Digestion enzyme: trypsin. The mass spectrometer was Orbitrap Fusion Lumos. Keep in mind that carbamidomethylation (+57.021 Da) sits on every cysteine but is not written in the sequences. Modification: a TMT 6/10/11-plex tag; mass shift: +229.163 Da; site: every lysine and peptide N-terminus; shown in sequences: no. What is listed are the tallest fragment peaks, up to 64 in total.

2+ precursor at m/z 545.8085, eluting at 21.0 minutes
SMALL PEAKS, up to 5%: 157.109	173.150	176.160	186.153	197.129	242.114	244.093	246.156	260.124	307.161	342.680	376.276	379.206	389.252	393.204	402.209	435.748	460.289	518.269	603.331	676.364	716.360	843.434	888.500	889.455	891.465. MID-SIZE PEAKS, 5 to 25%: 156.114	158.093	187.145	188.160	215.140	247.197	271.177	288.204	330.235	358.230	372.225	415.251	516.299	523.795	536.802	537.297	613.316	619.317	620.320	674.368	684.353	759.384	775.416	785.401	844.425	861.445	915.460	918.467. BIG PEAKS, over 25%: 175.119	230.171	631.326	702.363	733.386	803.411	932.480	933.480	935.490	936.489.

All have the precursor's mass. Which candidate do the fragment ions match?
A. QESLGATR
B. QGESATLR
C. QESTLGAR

Answer: B
Matched fragment ions of the b and y series: 3 for A, 11 for B and 4 for C.

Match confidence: 0.99
Annotated peaks: 175.119 -> y(1) +R; 288.204 -> y(2) +L; 389.252 -> y(3) +T; 460.289 -> y(4) +A; 676.364 -> y(6) +ES; 733.386 -> y(7) +G; 358.230 -> b(1) +Q; 415.251 -> b(2) +G; 631.326 -> b(4) +ES; 702.363 -> b(5) +A; 803.411 -> b(6) +T; 157.109 -> y(1)-H2O; 158.093 -> y(1)-NH3; 271.177 -> y(2)-NH3; 372.225 -> y(3)-NH3; 716.360 -> y(7)-NH3; 613.316 -> b(4)-H2O; 684.353 -> b(5)-H2O; 785.401 -> b(6)-H2O; 330.235 -> a(1); 516.299 -> a(3); 603.331 -> a(4); 674.368 -> a(5); 775.416 -> a(6); 536.802 -> p-H2O²⁺; 537.297 -> p-NH3²⁺; 187.145 -> int(TL-CO); 197.129 -> int(TL-H2O); 215.140 -> int(TL); 242.114 -> int(SAT-H2O); 260.124 -> int(SAT); 230.171 -> cleaved tag